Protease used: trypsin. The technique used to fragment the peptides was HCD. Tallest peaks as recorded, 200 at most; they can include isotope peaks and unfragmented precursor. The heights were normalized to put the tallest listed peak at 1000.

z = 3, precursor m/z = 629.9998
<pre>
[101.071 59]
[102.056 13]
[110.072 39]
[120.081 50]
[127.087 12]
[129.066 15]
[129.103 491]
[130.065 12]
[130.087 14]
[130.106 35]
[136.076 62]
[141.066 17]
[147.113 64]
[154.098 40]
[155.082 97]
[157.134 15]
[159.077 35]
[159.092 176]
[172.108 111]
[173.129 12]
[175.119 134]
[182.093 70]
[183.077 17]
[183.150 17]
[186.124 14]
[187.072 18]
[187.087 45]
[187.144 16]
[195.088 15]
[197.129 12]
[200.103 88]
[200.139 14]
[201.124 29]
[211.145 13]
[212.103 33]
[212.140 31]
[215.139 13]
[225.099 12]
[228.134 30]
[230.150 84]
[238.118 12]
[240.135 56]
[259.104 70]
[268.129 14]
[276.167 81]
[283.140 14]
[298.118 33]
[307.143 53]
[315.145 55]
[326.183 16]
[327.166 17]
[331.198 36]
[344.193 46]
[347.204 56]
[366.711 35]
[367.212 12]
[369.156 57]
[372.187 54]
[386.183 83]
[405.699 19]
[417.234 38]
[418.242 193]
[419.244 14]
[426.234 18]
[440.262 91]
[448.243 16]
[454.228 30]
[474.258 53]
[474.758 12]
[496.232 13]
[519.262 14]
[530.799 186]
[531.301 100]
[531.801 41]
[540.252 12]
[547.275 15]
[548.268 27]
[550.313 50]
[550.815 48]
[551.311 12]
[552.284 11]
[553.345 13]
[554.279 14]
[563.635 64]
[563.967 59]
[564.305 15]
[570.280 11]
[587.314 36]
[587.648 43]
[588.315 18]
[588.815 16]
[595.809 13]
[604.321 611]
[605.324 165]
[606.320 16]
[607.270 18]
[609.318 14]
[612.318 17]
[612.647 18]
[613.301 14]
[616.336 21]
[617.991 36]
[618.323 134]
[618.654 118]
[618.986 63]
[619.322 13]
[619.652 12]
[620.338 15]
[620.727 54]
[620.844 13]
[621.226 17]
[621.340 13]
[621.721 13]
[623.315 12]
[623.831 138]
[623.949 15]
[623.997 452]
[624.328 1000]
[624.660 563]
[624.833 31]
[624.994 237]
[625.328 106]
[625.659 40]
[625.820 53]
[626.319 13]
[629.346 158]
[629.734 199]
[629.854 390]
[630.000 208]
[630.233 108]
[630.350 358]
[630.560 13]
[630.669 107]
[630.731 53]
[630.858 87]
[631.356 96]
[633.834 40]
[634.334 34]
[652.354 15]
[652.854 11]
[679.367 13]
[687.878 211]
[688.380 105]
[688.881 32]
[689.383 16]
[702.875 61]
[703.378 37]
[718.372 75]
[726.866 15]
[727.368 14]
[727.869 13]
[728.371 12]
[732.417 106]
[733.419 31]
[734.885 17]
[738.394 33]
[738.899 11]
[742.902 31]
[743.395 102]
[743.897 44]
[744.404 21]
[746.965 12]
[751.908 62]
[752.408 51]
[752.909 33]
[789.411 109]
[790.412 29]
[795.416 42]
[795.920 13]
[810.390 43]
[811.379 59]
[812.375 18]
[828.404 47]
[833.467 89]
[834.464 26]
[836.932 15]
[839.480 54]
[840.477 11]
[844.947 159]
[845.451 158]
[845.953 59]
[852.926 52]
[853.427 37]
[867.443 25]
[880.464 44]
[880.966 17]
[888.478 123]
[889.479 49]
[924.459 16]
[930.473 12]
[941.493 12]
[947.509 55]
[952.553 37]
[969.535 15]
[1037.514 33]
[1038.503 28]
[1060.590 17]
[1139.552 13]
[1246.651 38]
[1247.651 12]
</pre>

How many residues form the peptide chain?
Number of residues: 16.

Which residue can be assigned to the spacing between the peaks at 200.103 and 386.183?
The spacing of 186.080 matches tryptophan (W), whose residue mass is 186.079.

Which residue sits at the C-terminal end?
R (arginine).

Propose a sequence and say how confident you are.
QAWQKADINTKWAATR (confident)

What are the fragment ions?
101.071 → a1
159.077 → int(AD-CO)
159.092 → imm. W
172.108 → a2
175.119 → y1
182.093 → b2-H2O
183.077 → b2-NH3
187.072 → int(AD)
200.103 → b2
200.139 → int(KA)
212.140 → int(TK-H2O)
228.134 → int(IN)
230.150 → int(TK)
276.167 → y2
315.145 → int(WQ)
326.183 → int(NTK-H2O)
344.193 → int(NTK)
347.204 → y3
366.711 → y6++
367.212 → y6++ iso1
369.156 → b3-NH3
386.183 → b3
405.699 → b7-H2O++
417.234 → y7++
418.242 → y4
419.244 → y4 iso1
474.258 → y8++
474.758 → y8++ iso1
496.232 → b4-H2O
519.262 → b9-H2O++
530.799 → y9++
531.301 → y9++ iso1
531.801 → y9++ iso2
563.635 → y14+++
563.967 → y14+++ iso1
564.305 → y14+++ iso2
570.280 → b10-NH3++
587.314 → y15+++
587.648 → y15+++ iso1
604.321 → y5
605.324 → y5 iso1
623.831 → y11++
623.997 → prec-H2O+++
624.328 → prec-NH3+++
624.660 → prec-NH3+++ iso1
624.994 → prec-NH3+++ iso2
625.328 → prec-NH3+++ iso3
630.000 → prec+++
633.834 → b11-H2O++
634.334 → b11-H2O++ iso1
679.367 → y12-NH3++
687.878 → y12++
688.380 → y12++ iso1
688.881 → y12++ iso2
689.383 → y12++ iso3
732.417 → y6
733.419 → y6 iso1
742.902 → y13-H2O++
743.395 → y13-NH3++
743.897 → y13-NH3++ iso1
744.404 → y13-NH3++ iso2
751.908 → y13++
752.408 → y13++ iso1
752.909 → y13++ iso2
810.390 → b7-H2O
811.379 → b7-NH3
812.375 → b7-NH3 iso1
828.404 → b7
833.467 → y7
834.464 → y7 iso1
844.947 → y14++
845.451 → y14++ iso1
845.953 → y14++ iso2
880.464 → y15++
880.966 → y15++ iso1
924.459 → b8-NH3
930.473 → y8-NH3
941.493 → b8
947.509 → y8
1037.514 → b9-H2O
1038.503 → b9-NH3
1060.590 → y9
1139.552 → b10-NH3
1246.651 → y11
1247.651 → y11 iso1